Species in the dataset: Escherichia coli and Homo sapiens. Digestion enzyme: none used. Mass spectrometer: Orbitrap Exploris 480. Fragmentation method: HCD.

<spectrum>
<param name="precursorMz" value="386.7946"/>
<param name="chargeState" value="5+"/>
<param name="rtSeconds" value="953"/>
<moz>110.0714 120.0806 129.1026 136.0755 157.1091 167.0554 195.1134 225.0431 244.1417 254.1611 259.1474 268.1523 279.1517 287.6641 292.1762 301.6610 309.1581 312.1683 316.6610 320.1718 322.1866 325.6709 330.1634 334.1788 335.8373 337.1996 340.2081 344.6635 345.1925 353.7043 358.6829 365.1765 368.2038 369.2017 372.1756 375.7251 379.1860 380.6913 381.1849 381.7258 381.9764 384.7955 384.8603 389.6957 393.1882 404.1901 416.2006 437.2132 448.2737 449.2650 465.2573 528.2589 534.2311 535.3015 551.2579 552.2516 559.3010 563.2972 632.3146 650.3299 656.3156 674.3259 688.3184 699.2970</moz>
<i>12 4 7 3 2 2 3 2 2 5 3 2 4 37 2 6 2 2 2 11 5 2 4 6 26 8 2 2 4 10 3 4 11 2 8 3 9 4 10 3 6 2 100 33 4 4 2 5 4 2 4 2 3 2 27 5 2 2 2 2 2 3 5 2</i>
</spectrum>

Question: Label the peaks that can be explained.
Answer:
Imm-H	110.0714
Imm-F	120.0806
Imm-Y	136.0755
internal-PR	254.1611
b4-H2O²⁺	259.1474
b4²⁺	268.1523
a2	292.1762
b2	320.1718
y2	322.1866
y5²⁺	344.6635
internal-PRN	368.2038
b6-H2O²⁺	380.6913
b6-NH3²⁺	381.1849
y9³⁺	384.8603
b6²⁺	389.6957
y6²⁺	393.1882
y3	437.2132
b3	448.2737
internal-PRNP	465.2573
y8²⁺	528.2589
y4-NH3	534.2311
b4	535.3015
y4	551.2579
y5	688.3184

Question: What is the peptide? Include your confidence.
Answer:
  RYKSQDPRNPHNDRF, high

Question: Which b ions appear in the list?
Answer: b2, b3, b4 and b6.